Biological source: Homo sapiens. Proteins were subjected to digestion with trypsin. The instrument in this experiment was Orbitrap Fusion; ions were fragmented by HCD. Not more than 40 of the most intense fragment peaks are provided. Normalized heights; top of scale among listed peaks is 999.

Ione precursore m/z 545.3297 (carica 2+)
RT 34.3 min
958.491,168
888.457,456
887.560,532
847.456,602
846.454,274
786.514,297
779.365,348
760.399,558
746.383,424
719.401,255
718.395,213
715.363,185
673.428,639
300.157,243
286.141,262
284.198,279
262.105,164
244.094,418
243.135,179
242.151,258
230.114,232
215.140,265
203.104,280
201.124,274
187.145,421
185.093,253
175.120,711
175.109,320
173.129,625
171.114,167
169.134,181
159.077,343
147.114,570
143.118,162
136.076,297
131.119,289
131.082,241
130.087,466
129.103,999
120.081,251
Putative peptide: TTTIAVEVKK (90%)
Calculated monoisotopic mass: 1088.6441 Da | Share of listed intensity explained: 36% | Bonds covered: 4 of 9 | Protein match: Vigilin (HDLBP, Q00341) | Organism: Homo sapiens | Precursor neutral mass: 1088.645 Da
Fragment assignments:
y1	147.11
y6	673.43
y7	786.51
y8	887.56
b2	203.10
y1-H2O	129.10
y1-NH3	130.09
b2-H2O	185.09
b3-H2O	286.14
a2	175.11
internal IAV	284.20
internal AVE	300.16